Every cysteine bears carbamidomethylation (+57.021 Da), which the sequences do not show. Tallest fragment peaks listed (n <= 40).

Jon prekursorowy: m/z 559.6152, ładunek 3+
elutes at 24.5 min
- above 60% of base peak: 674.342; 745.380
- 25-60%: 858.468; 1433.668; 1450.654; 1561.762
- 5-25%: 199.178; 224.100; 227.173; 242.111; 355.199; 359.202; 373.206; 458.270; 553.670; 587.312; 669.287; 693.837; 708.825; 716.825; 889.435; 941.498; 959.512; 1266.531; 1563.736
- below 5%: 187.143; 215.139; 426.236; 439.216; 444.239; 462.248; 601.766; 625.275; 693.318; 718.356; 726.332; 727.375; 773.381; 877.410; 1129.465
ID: LLLAHQQM(+15.99)TADYEK - 0.99
Molecular formula: C73H117N19O24S
Theoretical neutral mass: 1675.8240 Da
Mass error: -0.1 ppm
Matched intensity: 21%
Bonds covered: 8 of 13
Organism: Drosophila melanogaster
Residues whose order the peaks leave open: Q6-M8, A10-D11, Y12-K14
Marked peaks: y12 at 1450.654, y13 at 1563.736, y10 at 1266.531, a2 at 199.178, y11(2+) at 669.287, b2 at 227.173, y12-H2O(2+) at 716.825, y3 at 439.216, y6 at 726.332, y5 at 625.275, y9 at 1129.465

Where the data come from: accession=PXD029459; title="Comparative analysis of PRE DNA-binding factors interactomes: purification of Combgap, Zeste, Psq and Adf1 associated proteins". The sample under study is from Drosophila melanogaster. Proteins were digested with trypsin. Run on Orbitrap Fusion Lumos.